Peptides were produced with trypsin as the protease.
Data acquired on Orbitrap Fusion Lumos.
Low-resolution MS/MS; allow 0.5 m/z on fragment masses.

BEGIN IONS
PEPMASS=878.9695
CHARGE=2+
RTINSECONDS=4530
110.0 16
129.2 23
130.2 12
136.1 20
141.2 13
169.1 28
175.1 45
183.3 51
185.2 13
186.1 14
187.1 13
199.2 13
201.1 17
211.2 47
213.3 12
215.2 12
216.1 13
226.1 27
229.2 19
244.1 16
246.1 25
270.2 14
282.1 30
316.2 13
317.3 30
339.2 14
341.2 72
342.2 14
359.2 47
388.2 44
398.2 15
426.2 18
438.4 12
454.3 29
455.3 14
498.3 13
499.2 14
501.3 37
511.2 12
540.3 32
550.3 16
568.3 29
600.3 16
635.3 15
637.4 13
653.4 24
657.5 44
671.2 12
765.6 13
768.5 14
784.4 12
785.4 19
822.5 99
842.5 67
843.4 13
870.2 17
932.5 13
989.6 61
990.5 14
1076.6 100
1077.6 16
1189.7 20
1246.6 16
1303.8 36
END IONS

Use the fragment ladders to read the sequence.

The precursor is at m/z 878.9695, its charge is 2+, and its neutral mass is 1755.924 Da.

Take water plus a proton (19.018) as the start and read the y series from the C-terminus:
y1 175.1: +156.1 = R
y2 246.1: +71.0 = A
y3 317.3: +71.2 = A
y4 388.2: +70.9 = A
y5 501.3: +113.1 = L/I
y6 600.3: +99.0 = V
y7 657.5: +57.2 = G
y8 785.4: +127.9 = K/Q
y9 842.5: +57.1 = G
y10 989.6: +147.1 = F
y11 1076.6: +87.0 = S
y12 1189.7: +113.1 = L/I
y13 1246.6: +56.9 = G
y14 1303.8: +57.2 = G
Delta mass, final y ion to intact peptide (MH+): 453.1 = a stretch of undetermined residues

b ions in order from the N-terminus, measured from a proton (1.007):
b2 211.2: +210.2 = a mass that would fit L/I + P
b3 282.1: +70.9 = A
b4 339.2: +57.1 = G
b5 454.3: +115.1 = D
b6 511.2: +56.9 = G
b7 568.3: +57.1 = G

These steps get as far as [210.2]AGDGGLSFG(K/Q)GVLAAAR, leaving the gaps open. Leu and Ile weigh the same, so both are written L.

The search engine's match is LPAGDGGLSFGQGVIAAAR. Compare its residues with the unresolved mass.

210.2 Da is LP, whose residues add up to 210.137.
Total: 1755.927 Da calculated, 1755.924 Da from the precursor.

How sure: 99%
Peak annotations: y1 (175.1), y2 (246.1), y3 (317.3), y4 (388.2), y5 (501.3), y6 (600.3), y7 (657.5), y8 (785.4), y9 (842.5), y10 (989.6), y11 (1076.6), y12 (1189.7), y13 (1246.6), y14 (1303.8), y18++ (822.5), b2 (211.2), b3 (282.1), b4 (339.2), b5 (454.3), b6 (511.2), b7 (568.3), y2-NH3 (229.2), b7-H2O (550.3), a2 (183.3), a5 (426.2), a7 (540.3), a8 (653.4), b9 or y8-NH3 (768.5), precursor-H2O++ (870.2), y9 iso1 (843.4), y10 iso1 (990.5), y11 iso1 (1077.6)